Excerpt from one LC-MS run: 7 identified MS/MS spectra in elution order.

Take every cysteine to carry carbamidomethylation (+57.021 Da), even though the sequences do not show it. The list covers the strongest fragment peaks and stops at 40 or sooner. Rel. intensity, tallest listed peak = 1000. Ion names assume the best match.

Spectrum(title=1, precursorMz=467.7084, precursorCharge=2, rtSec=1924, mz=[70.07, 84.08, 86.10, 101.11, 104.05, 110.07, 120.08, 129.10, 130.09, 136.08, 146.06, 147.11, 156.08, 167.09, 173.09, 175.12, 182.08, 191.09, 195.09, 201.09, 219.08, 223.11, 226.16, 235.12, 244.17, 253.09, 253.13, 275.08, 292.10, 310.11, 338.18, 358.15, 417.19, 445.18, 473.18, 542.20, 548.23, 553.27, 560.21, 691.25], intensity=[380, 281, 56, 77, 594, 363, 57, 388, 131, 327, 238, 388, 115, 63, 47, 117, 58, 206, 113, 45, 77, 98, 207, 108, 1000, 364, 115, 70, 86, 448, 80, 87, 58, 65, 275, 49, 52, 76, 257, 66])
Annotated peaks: 244.17 (y2+), 104.05 (M immonium), 310.11 (int GHD), 129.10 (y1-H2O+), 147.11 (y1+), 70.07 (P immonium), 253.09 (int HD), 110.07 (H immonium), 136.08 (Y immonium), 84.08 (K-NH3 immonium), 473.18 (int YGHD), 226.16 (y2-H2O+), 191.09 (a2+), 130.09 (y1-NH3+), 195.09 (int GH), 358.15 (int YGH), 101.11 (K immonium), 219.08 (b2+), 553.27 (y5+), 691.25 (b6+), 445.18 (int SYGH), 167.09 (int GH-CO)
Likeliest peptide: MSYGHDPK - 0.99
Mass error: +0.8 ppm | Cleavages seen: 4 of 7 | Neutral mass: 933.402 Da

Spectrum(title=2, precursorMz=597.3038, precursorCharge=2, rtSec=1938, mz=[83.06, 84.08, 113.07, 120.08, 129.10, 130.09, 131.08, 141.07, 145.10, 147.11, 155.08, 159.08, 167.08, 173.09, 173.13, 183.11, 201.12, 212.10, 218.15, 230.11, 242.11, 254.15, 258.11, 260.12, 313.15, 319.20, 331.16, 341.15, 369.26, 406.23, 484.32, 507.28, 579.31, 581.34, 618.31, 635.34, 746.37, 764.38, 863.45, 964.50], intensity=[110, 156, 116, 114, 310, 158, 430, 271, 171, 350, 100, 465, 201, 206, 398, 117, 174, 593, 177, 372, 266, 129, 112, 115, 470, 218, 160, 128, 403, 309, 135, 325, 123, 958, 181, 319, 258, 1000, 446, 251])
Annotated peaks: 764.38 (y7+), 212.10 (b3-H2O+), 313.15 (b4-H2O+), 159.08 (b2+), 863.45 (y8+), 131.08 (a2+), 230.11 (b3+), 147.11 (y1+), 507.28 (y5+), 635.34 (y6+), 129.10 (y1-H2O+), 406.23 (y4+), 141.07 (b2-H2O+), 242.11 (int SAT-H2O), 746.37 (y7-H2O+), 964.50 (y9+), 319.20 (y3+), 173.09 (int AT), 618.31 (y6-NH3+), 218.15 (y2+), 201.12 (y2-NH3+), 145.10 (int AT-CO), 331.16 (b4+), 130.09 (y1-NH3+), 84.08 (K-NH3 immonium), 260.12 (int SAT), 258.11 (int EQ), 155.08 (int AT-H2O)
Likeliest peptide: ASATVEQTSTAK - 0.99
Mass error: -0.4 ppm | Cleavages seen: 10 of 11 | Neutral mass: 1192.593 Da

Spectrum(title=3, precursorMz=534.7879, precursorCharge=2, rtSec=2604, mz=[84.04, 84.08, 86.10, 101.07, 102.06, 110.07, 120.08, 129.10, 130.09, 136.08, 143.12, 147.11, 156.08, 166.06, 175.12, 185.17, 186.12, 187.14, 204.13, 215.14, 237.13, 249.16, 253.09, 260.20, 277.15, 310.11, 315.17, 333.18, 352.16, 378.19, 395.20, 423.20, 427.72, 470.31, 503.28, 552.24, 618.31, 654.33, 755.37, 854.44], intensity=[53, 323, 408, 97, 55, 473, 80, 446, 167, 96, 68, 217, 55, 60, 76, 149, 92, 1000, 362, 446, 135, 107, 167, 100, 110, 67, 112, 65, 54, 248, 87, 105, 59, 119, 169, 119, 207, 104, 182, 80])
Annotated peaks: 187.14 (a2+), 110.07 (H immonium), 215.14 (b2+), 129.10 (y1-H2O+), 86.10 (L/I immonium), 204.13 (y2+), 84.08 (K-NH3 immonium), 378.19 (y7++), 147.11 (y1+), 618.31 (y6+), 755.37 (y7+), 503.28 (y5+), 130.09 (y1-NH3+), 253.09 (int HD), 237.13 (int VH), 315.17 (y3-H2O+), 423.20 (int HDGL), 186.12 (y2-H2O+), 854.44 (y8+), 310.11 (int HDG), 333.18 (y3+), 427.72 (y8++), 102.06 (E immonium), 352.16 (int VHD), 84.04 (E-H2O immonium)
Likeliest peptide: TLVHDGLEGK - 0.99
Mass error: +0.1 ppm | Cleavages seen: 7 of 9 | Neutral mass: 1067.561 Da

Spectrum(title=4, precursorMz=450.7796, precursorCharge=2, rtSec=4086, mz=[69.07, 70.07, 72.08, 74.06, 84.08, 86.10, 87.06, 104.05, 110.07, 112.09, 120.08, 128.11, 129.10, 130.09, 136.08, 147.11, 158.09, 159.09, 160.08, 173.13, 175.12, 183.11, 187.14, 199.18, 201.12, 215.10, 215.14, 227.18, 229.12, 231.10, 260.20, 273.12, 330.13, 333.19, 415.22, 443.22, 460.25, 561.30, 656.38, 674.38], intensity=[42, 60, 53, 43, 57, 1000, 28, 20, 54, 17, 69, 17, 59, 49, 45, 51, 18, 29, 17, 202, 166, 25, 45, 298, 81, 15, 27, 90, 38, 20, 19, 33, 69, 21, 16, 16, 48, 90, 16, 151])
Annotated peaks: 86.10 (L/I immonium), 199.18 (a2+), 175.12 (y1+), 674.38 (y6+), 561.30 (y5+), 227.18 (b2+), 201.12 (int LD-CO), 460.25 (y4+), 187.14 (int LT-CO), 74.06 (T immonium), 229.12 (int LD), 273.12 (y2-NH3+), 215.14 (int LT), 158.09 (y1-NH3+), 112.09 (R-NH3 immonium), 656.38 (y6-H2O+)
Likeliest peptide: IILTGLDR - 0.99
Mass error: +0.7 ppm | Cleavages seen: 4 of 7 | Neutral mass: 899.545 Da

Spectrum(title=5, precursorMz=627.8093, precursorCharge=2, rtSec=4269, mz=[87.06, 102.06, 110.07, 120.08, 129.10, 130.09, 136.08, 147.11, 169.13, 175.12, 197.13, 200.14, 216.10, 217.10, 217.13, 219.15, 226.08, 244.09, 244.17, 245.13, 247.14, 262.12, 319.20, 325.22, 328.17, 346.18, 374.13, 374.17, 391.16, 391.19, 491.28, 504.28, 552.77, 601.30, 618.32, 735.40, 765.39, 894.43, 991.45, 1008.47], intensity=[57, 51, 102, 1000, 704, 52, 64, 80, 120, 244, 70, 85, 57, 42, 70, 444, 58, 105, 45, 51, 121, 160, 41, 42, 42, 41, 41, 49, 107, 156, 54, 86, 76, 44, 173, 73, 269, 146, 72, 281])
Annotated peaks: 120.08 (F immonium), 219.15 (a2+), 1008.47 (y8+), 765.39 (y6+), 175.12 (y1+), 618.32 (y5+), 262.12 (int FN), 391.19 (y3+), 894.43 (y7+), 247.14 (b2+), 391.16 (int FNE), 244.09 (int NE), 504.28 (y4+), 991.45 (y8-NH3+), 226.08 (int NE-H2O), 87.06 (N immonium), 216.10 (int NE-CO), 102.06 (E immonium), 374.17 (y3-NH3+), 601.30 (y5-NH3+)
Likeliest peptide: VFNEFNISER - 0.99
Mass error: -0.0 ppm | Cleavages seen: 7 of 9 | Neutral mass: 1253.604 Da

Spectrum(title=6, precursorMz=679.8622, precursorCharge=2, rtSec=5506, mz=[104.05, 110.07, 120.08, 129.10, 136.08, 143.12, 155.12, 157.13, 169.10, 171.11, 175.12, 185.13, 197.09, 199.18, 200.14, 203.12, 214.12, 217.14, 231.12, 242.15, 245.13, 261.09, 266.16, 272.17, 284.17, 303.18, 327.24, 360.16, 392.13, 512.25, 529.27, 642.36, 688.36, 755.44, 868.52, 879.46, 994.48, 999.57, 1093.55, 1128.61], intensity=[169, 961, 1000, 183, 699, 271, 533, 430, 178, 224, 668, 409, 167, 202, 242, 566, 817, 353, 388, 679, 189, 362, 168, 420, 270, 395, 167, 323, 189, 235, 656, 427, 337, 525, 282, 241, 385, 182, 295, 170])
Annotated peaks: 175.12 (y1+), 529.27 (y4+), 203.12 (a2+), 755.44 (y6+), 642.36 (y5+), 303.18 (y2+), 231.12 (b2+), 360.16 (b3+), 868.52 (y7+), 512.25 (y4-NH3+), 392.13 (int MEM), 999.57 (y8+), 1128.61 (y9+), 104.05 (M immonium)
Likeliest peptide: VMEMLLLPEQR - 0.99
Mass error: +0.1 ppm | Cleavages seen: 8 of 10 | Neutral mass: 1357.710 Da

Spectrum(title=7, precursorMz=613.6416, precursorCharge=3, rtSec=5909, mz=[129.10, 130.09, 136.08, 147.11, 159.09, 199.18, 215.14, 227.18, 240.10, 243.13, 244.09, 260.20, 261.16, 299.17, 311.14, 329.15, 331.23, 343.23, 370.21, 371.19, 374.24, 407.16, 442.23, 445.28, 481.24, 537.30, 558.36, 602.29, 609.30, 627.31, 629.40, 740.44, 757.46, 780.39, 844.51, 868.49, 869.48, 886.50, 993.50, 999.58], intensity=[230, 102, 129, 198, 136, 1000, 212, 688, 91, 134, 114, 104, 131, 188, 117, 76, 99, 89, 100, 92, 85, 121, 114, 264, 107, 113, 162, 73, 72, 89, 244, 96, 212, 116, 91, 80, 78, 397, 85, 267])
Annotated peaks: 129.10 (y1-H2O+), 215.14 (b2+), 147.11 (y1+), 159.09 (W immonium), 261.16 (y2+), 136.08 (Y immonium), 780.39 (y6+), 537.30 (y4+), 130.09 (y1-NH3+), 374.24 (y3+), 993.50 (y9+), 602.29 (b5+)
Likeliest peptide: LTSNWLMGGVNEYLNK - 0.99
Mass error: -0.2 ppm | Cleavages seen: 8 of 15 | Neutral mass: 1837.903 Da

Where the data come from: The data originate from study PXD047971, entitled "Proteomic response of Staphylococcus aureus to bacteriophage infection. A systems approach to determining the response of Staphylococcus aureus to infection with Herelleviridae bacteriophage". Sample: Staphylococcus aureus. Recorded for this sample: strain: SA191REV (sequence type 239); material: cells; medium: LB. Peptides were produced with trypsin as the protease. The peptides were measured on Q Exactive HF.